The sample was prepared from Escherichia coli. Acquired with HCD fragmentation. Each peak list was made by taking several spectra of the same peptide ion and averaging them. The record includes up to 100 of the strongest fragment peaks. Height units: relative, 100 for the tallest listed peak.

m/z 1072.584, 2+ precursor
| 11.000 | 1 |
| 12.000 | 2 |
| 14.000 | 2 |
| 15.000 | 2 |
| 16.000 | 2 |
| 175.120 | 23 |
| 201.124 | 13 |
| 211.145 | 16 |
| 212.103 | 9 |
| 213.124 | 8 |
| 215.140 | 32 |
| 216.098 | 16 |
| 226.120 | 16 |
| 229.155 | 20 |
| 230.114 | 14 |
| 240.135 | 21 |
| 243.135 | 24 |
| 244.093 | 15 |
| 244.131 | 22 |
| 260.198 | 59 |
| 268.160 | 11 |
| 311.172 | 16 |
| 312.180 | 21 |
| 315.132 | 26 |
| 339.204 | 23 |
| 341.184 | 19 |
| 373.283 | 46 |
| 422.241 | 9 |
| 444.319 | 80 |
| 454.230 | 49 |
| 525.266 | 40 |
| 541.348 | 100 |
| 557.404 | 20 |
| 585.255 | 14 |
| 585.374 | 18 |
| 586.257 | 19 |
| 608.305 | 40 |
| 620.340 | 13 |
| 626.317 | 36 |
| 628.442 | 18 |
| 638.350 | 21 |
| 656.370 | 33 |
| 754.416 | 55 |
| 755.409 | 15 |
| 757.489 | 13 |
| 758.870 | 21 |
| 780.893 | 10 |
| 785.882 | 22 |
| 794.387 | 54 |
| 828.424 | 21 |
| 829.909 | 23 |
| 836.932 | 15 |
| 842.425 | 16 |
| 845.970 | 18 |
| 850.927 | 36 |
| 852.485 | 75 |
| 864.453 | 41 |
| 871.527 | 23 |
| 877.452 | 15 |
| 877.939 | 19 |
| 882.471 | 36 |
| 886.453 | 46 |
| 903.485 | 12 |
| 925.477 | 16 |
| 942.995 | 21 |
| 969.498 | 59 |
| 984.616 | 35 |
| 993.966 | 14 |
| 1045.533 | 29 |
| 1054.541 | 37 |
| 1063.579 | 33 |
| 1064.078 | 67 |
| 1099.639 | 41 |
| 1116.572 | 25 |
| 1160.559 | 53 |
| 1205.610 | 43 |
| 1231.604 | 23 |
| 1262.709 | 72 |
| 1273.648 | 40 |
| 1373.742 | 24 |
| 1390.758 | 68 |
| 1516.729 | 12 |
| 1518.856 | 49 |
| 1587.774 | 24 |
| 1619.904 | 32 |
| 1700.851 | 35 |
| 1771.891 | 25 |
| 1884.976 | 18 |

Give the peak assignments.
260.20  y(2)+ +LK
373.28  y(3)+ +L
444.32  y(4)+ +A
557.40  y(5)+ +I
628.44  y(6)+ +A
757.49  y(7)+ +E
871.53  y(8)+ +N
984.62  y(9)+ +I
1099.64  y(10)+ +D
1262.71  y(11)+ +Y
1390.76  y(12)+ +Q
1518.86  y(13)+ +K
1619.90  y(14)+ +T
845.97  y(15)++ +A
903.49  y(16)++ +D
240.14  b(2)+ +E[-18.0106]K
339.20  b(3)+ +V
454.23  b(4)+ +D
525.27  b(5)+ +A
626.32  b(6)+ +T
754.42  b(7)+ +K
882.47  b(8)+ +Q
1045.53  b(9)+ +Y
1160.56  b(10)+ +D
1273.65  b(11)+ +I
1516.73  b(13)+ +NE
758.87  b(13)++
1587.77  b(14)+ +A
794.39  b(14)++
1700.85  b(15)+ +I
850.93  b(15)++
1771.89  b(16)+ +A
886.45  b(16)++
1884.98  b(17)+ +L
943.00  b(17)++
1373.74  y(12)-NH3+
608.31  b(6)-H2O+
864.45  b(8)-H2O+
785.88  b(14)-NH3++
842.43  b(15)-NH3++
877.45  b(16)-H2O++
877.94  b(16)-NH3++
1063.58  p-H2O++
1064.08  p-NH3++
216.10  internal NE-CO
244.09  internal NE
315.13  internal NEA
755.41  b(7)+ isotope

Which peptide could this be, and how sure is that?
E[-18.0106]KVDATKQYDINEAIALLK - 99%

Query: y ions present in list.
y2, y3, y4, y5, y6, y7, y8, y9, y10, y11, y12, y13, y14, y15 and y16.

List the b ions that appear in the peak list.
b2, b3, b4, b5, b6, b7, b8, b9, b10, b11, b13, b14, b15, b16 and b17.

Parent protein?
Large ribosomal subunit protein uL1 (rplA, P0A7L0), residues 13 to 31.